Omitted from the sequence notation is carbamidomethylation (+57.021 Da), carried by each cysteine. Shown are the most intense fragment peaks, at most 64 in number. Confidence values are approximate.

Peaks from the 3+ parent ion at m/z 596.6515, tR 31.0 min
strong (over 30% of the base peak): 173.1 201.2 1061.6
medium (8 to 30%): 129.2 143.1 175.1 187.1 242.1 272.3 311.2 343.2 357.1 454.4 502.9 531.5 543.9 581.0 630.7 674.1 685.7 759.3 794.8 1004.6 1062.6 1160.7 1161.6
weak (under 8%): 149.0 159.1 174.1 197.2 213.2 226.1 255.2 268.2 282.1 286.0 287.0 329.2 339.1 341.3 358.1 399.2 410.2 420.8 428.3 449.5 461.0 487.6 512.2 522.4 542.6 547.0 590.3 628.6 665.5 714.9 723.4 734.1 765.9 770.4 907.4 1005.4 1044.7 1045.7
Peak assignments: 175.1: y1 +R; 399.2: y3 +HS; 512.2: y4 +I; 770.4: y6 +EE; 907.4: y7 +H; 454.4: y7++; 1004.6: y8 +P; 502.9: y8++; 1061.6: y9 +G; 531.5: y9++; 1160.7: y10 +V; 581.0: y10++; 630.7: y11++ +V; 674.1: y12++ +S; 723.4: y13++ +V; 759.3: y14++ +A; 794.8: y15++ +A; 201.2: b2 +TV; 272.3: b3 +A; 343.2: b4 +A; 173.1: a2; 1005.4: y8 iso1; 1062.6: y9 iso1; 1161.6: y10 iso1
Candidate peptides:
1. TVAAVSVVGPHEEIHSR (prob. 99%)
Modified residues: none

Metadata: Biological source: Mycolicibacterium smegmatis. Sample details: material: whole cells; medium: Middlebrook 7H9; time: mid-exponential phase (OD600 0.8); genotype: wild type. enzyme=trypsin. Acquired on Orbitrap Fusion. Fragment tolerance: 0.5 m/z.